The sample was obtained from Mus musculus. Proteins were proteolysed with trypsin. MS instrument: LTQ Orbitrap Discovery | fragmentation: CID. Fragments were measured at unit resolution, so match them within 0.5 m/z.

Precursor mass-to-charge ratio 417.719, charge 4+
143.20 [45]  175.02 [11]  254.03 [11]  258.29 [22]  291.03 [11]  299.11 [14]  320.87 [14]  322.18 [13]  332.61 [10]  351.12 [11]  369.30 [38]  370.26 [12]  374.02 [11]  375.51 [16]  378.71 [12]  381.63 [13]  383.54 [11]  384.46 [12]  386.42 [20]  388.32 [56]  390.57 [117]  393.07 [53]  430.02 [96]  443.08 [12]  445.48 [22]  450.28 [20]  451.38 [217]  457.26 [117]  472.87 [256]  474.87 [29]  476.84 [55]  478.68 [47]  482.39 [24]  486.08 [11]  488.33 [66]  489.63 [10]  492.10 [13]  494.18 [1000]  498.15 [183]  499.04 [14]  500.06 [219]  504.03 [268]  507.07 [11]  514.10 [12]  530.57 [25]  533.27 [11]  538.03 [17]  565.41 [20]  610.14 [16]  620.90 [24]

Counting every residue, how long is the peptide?
It contains 12 residues.

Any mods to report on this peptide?
Yes, namely carbamidomethylation on the N-terminus and oxidation on M11.

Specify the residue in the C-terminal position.
R = arginine.

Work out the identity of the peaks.
450.28 [y3+], 474.87 [y7++], 620.90 [y9++], 457.26 [y10+++], 500.06 [y11+++], 451.38 [y10-H2O+++], 494.18 [y11-H2O+++], 143.20 [a1+]

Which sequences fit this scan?
(cam)-IQEYEKQLEKM(ox)R
Estimated confidence: 85%